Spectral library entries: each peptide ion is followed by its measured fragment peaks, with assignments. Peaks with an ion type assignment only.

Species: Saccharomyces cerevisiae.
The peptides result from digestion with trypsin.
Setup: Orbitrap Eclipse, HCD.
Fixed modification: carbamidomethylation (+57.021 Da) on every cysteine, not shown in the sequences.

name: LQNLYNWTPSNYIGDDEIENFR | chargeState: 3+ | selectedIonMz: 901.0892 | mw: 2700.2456
Peak m/z | Rel. Int. | annotation
:-: | :-: | :-:
242.148 | 17 | b2
281.123 | 7 | int PSN-18
299.134 | 12 | int PSN
356.192 | 13 | b3
436.229 | 6 | y3
462.197 | 14 | int PSNY
565.270 | 15 | y4
575.282 | 6 | int PSNYI
678.357 | 9 | y5
807.400 | 13 | y6
834.879 | 12 | y14(2+)
885.411 | 7 | y15(2+)
922.422 | 13 | y7
1016.487 | 12 | b8-17
1033.507 | 7 | b8
1034.508 | 8 | b8 M+1
1037.449 | 11 | y8
1094.472 | 100 | y9
1207.555 | 32 | y10
1370.620 | 9 | y11
1477.684 | 6 | b12-17
1571.669 | 6 | y13
1668.764 | 7 | y14
Reliability: 99%

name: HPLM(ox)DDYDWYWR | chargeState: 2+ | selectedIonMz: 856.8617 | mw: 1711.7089
Peak m/z | Rel. Int. | annotation
:-: | :-: | :-:
175.118 | 14 | y1
183.149 | 17 | int PL-28
211.143 | 11 | int PL
235.118 | 100 | b2
330.191 | 45 | b3-18
344.168 | 9 | y2-17
361.197 | 11 | y2
524.255 | 9 | y3
710.339 | 67 | y4
756.332 | 27 | y11-64(2+)
756.832 | 28 | y11-64(2+) M+1
788.329 | 41 | y11(2+)
824.860 | 24 | precursor-64(2+)
825.364 | 34 | y5
847.854 | 98 | precursor-18(2+)
985.361 | 13 | b8-18
988.429 | 33 | y6
1103.460 | 23 | y7
1218.480 | 22 | y8
1301.518 | 46 | y9-64
1365.529 | 28 | y9
1414.594 | 51 | y10-64
1478.601 | 31 | y10
1575.656 | 16 | y11
Reliability: 99%

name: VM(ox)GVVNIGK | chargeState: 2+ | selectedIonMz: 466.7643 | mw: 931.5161
Peak m/z | Rel. Int. | annotation
:-: | :-: | :-:
183.111 | 15 | b2-64
187.106 | 17 | y2-17
204.133 | 26 | y2
247.110 | 19 | b2
317.218 | 20 | y3
385.229 | 48 | y8-64(2+)
417.234 | 18 | y8(2+)
431.262 | 27 | y4
434.764 | 24 | precursor-64(2+)
530.327 | 19 | y5
686.418 | 100 | y7
833.458 | 20 | y8
Reliability: 99%

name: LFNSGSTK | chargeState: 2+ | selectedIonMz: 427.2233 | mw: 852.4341
Peak m/z | Rel. Int. | annotation
:-: | :-: | :-:
233.164 | 64 | a2
248.160 | 8 | y2
261.161 | 8 | b2
392.211 | 10 | y4
461.235 | 6 | y5-18
479.245 | 23 | y5
575.279 | 9 | y6-18
576.262 | 23 | y6-17
593.287 | 100 | y6
740.355 | 64 | y7
Reliability: 99%